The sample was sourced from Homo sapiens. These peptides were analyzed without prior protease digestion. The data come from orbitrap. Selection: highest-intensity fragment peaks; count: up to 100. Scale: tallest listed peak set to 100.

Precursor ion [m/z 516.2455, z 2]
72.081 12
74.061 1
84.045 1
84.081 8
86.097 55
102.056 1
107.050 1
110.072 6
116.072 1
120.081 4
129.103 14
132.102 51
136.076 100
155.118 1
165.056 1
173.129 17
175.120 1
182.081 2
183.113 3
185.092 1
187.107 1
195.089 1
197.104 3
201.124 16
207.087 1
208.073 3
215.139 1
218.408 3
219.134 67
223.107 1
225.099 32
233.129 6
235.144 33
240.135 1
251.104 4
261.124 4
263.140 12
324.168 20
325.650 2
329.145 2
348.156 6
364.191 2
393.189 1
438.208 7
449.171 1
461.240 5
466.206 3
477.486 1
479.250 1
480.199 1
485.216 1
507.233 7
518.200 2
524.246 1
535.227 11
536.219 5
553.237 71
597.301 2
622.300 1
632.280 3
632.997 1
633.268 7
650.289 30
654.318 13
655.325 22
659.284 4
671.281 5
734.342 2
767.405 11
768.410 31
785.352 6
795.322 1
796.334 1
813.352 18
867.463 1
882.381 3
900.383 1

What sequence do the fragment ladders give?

Since the precursor at m/z 516.2455 has charge 2+, its neutral mass is 1030.476 Da.

y series, read from the C-terminus, starting from water plus a proton (19.018):
y1 132.102: +113.084 = L/I
y2 219.134: +87.032 = S
y4 479.250: +260.116 = a gap consistent with L/I + M(+15.99), or P + Y
Between the last y ion and the whole peptide (MH+): 552.23 = a gap, not read here

Reading from the N-terminal end, the b series starts at a proton (1.007):
b2 225.099: +224.092 = a gap consistent with H + S
b3 324.168: +99.069 = V
b4 438.208: +114.040 = N
b5 553.237: +115.029 = D
b6 650.289: +97.052 = P
b7 813.352: +163.063 = Y
b8 900.383: +87.031 = S
How far from the last b ion to MH+ minus water? 113.09 = L/I

Sequence with mass gaps: {224.092}VNDPYSL. I and L are not distinguished.

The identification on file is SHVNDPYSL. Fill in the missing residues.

The gap of 224.092 is SH, calculated 224.091.
Its calculated mass is 1030.472 Da, and the precursor gives 1030.476.

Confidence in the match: 0.99
Matched peaks: 136.076 is imm Y; 553.237 is b5; 219.134 is y2; 86.097 is imm L/I; 132.102 is y1; 225.099 is b2; 650.289 is b6; 324.168 is b3; 813.352 is b7; 201.124 is y2-H2O; 72.081 is imm V; 535.227 is b5-H2O; 633.268 is b6-NH3; 438.208 is b4; 507.233 is p-H2O(2+); 110.072 is imm H; 348.156 is internal PYS; 233.129 is internal PY-CO; 536.219 is b5-NH3; 461.240 is y4-H2O; 251.104 is internal YS; 261.124 is internal PY; 466.206 is internal HVND; 882.381 is b8-H2O; 632.280 is b6-H2O; 197.104 is a2; 329.145 is internal VND; 364.191 is y3-H2O; 325.650 is b6(2+); 796.334 is b7-NH3; 900.383 is b8; 207.087 is b2-H2O; 479.250 is y4; 223.107 is internal YS-CO